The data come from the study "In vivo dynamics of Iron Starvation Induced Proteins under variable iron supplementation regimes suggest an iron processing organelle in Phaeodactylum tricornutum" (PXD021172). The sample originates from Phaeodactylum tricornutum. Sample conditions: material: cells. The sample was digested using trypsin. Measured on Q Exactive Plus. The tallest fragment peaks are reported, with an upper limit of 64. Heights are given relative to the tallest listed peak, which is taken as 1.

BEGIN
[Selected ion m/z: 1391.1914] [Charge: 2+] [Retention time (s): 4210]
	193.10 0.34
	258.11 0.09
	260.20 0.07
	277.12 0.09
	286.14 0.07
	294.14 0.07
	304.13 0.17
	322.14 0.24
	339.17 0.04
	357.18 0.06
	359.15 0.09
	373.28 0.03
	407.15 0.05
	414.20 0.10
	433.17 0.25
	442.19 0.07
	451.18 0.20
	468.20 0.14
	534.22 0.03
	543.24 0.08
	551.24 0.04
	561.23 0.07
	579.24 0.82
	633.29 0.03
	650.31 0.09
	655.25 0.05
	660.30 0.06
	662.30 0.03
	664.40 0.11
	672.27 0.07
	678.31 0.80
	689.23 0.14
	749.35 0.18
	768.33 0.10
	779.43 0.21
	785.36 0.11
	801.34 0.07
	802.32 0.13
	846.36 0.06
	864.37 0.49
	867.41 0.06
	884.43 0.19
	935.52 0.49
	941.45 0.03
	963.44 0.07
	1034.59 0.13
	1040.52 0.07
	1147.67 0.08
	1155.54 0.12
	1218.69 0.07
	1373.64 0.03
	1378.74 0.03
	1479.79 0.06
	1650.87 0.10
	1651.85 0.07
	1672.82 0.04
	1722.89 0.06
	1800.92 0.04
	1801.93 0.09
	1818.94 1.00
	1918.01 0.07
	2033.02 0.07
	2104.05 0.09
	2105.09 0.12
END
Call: [+57.0215]-YTEQVADVPAGNTC[+57.0215]ALVGVDQYLLK, probability 75%
Peak annotations:
a1	193.10
internal-EQ	258.11
y2	260.20
internal-VAD	286.14
a2	294.14
b2-H2O	304.13
b2	322.14
internal-EQV-H2O	339.17
internal-EQV	357.18
internal-TEQ	359.15
y3	373.28
internal-DQY	407.15
internal-QVAD	414.20
b3-H2O	433.17
b3	451.18
a4	551.24
b4-H2O	561.23
b4	579.24
a5	650.31
b5-H2O	660.30
y5	664.40
b5	678.31
b6	749.35
y6	779.43
b7-H2O	846.36
b7	864.37
y8	935.52
b8	963.44
y9	1034.59
y10	1147.67
y12	1378.74
y13	1479.79
y17-H2O	1800.92
y17-NH3	1801.93
y17	1818.94
y18	1918.01
y19	2033.02